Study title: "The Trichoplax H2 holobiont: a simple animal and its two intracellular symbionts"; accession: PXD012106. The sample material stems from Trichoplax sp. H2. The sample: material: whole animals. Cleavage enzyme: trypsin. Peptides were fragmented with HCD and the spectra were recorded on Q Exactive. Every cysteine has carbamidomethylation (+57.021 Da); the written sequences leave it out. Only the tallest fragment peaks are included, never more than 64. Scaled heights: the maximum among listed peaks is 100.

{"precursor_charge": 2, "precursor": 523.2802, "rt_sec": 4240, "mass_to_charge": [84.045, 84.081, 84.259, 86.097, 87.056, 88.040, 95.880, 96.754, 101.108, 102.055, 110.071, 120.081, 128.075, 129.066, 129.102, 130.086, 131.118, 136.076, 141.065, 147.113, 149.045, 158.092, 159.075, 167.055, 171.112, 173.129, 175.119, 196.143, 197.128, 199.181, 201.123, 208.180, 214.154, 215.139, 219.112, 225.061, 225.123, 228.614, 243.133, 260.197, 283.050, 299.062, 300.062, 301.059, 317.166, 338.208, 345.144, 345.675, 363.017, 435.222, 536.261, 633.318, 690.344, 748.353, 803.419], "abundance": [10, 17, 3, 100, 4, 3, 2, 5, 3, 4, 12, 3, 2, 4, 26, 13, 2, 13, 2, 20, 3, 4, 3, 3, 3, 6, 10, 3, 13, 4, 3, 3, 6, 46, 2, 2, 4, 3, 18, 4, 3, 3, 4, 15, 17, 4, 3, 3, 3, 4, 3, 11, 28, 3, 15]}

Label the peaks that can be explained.
147.113 = y1; 435.222 = y4; 536.261 = y5; 633.318 = y6; 317.166 = y6²⁺; 690.344 = y7; 345.675 = y7²⁺; 803.419 = y8; 243.133 = b2; 129.102 = y1-H2O; 130.086 = y1-NH3; 225.123 = b2-H2O; 338.208 = b3-H2O; 102.055 = a1; 215.139 = a2; 171.112 = LG internal; 84.045 = imm E-H2O; 84.081 = imm K-NH3; 86.097 = imm L/I; 87.056 = imm N; 101.108 = imm K

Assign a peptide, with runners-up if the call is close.
ELLGPTNSSK
Reliability: 99%
Other possibilities: none in contention

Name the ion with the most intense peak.
m/z 86.097 is identified as imm L/I, representing the immonium ion of leucine or isoleucine.